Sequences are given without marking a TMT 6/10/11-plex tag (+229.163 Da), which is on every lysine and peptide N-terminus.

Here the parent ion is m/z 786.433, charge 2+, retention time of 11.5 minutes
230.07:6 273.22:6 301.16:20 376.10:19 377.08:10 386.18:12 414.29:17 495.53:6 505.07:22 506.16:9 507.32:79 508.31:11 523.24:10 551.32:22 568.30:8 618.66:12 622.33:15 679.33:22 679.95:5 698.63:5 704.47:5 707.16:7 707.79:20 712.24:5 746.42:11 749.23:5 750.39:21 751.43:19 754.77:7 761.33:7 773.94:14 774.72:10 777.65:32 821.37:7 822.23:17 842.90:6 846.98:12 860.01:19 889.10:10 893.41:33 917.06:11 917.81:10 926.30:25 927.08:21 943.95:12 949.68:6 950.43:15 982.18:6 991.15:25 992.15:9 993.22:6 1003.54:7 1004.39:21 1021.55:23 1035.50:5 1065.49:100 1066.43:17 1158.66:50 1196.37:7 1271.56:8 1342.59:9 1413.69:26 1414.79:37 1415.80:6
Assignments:
- 1065.49: b8
- 507.32: y2
- 1158.66: y8
- 893.41: y6
- 777.65: precursor-H2O^2
- 1021.55: y7
- 679.33: b4
- 551.32: b3
- 750.39: b5
- 1004.39: y7-NH3
- 301.16: b1
- 376.10: y1
- 414.29: b2
- 1066.43: b8 13C
- 950.43: b7
- 622.33: y3
- 386.18: a2
- 508.31: y2 13C
- 523.24: a3
- 1271.56: y9
- 821.37: b6
- 1003.54: y7-H2O
- 273.22: a1
First choice: ALHQAAEDMK
P(correct): 99%
Molecular formula: C62[13C]8H116N16[15N]2O20S; Theoretical neutral mass: 1570.8543 Da; Matched intensity: 54%; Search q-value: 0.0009; Neutral mass: 1570.851 Da

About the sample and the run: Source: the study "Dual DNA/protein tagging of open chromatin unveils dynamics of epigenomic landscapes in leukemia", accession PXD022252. The biological material was derived from Homo sapiens. Conditions of this sample: material: nuclear lysate; extract: streptavidin enrichment of biotin-tagged chromatin proteins. Peptides were produced with trypsin as the protease. The spectra come from LTQ Orbitrap, and fragmentation was by CID. MS2 resolution: low (0.5 m/z tolerance).